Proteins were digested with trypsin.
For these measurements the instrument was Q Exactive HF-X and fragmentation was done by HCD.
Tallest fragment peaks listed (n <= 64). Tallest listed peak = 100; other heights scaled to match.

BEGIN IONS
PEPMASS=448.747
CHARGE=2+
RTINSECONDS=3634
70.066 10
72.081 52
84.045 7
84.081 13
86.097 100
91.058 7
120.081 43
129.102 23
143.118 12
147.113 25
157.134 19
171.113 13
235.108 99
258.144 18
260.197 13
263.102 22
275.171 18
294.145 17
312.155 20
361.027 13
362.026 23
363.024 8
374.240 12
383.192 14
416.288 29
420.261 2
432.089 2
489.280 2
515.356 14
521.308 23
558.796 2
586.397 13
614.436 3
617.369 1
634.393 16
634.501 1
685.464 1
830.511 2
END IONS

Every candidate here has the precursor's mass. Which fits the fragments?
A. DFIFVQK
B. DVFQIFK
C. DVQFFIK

Answer: A
A count of matched b and y ions gives 6 for A, 1 for B and 2 for C.

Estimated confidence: 95%
Interpreted peaks: 147.113 y1 +K | 275.171 y2 +Q | 374.240 y3 +V | 521.308 y4 +F | 634.393 y5 +I | 263.102 b2 +DF | 129.102 y1-H2O | 258.144 y2-NH3 | 617.369 y5-NH3 | 235.108 a2 | 72.081 immonium V | 84.045 immonium Q-NH3 | 84.081 immonium K-NH3 | 86.097 immonium L/I | 120.081 immonium F